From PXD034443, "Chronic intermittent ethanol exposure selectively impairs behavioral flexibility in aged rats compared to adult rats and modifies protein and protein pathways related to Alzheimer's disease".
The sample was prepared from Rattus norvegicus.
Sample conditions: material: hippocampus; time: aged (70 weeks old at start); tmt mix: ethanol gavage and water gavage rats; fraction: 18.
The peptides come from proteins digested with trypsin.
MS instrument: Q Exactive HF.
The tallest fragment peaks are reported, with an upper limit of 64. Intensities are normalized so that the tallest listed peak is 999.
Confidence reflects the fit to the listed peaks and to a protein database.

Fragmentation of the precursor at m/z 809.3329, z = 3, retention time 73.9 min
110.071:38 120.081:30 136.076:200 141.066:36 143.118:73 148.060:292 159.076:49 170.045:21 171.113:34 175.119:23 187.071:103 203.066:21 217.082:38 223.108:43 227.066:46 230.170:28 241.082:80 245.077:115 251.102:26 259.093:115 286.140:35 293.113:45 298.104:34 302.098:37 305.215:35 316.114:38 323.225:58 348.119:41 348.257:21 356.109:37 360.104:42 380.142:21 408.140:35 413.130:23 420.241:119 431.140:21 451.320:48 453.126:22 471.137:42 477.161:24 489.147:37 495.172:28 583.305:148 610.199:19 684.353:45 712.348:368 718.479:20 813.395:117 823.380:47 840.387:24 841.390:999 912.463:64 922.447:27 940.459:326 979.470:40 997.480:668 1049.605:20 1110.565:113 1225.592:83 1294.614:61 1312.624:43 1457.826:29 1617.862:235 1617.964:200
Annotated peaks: y1 +E = 148.06, b1 +(tmtpro)-D = 420.24, b2 +Y = 583.31, b3 +E = 712.35, b4 +E = 841.39, b5 +V = 940.46, b6 +G = 997.48, b7 +I = 1110.57, b8 +D = 1225.59, b9 +S = 1312.62, y2-H2O = 259.09, y3-H2O = 316.11, b4-H2O = 823.38, b5-H2O = 922.45, b6-H2O = 979.47, b9-H2O = 1294.61, a3 = 684.35, a4 = 813.40, a5 = 912.46, internal-GI-CO = 143.12, internal-EG-CO = 159.08, internal-GI = 171.11, internal-EG = 187.07, internal-DS = 203.07, internal-ED-CO = 217.08, internal-SY-CO = 223.11, internal-ED-H2O = 227.07, internal-ED = 245.08, internal-SY = 251.10, internal-EVG = 286.14, internal-YE = 293.11, internal-DEG = 302.10, internal-DED = 360.10, internal-YED = 408.14, internal-EDEG = 431.14, internal-EDED = 489.15, internal-DSYE = 495.17, immonium Y = 136.08, whole tag = 305.22
Interpretation: (tmtpro)-DYEEVGIDSYEDEDEGEE 0.99
Elemental formula: C95[13C]7H145N19[15N]2O47
Matched intensity: 80%
Bond coverage: 10 of 17
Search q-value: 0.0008
Order taken from the database: Y10-E17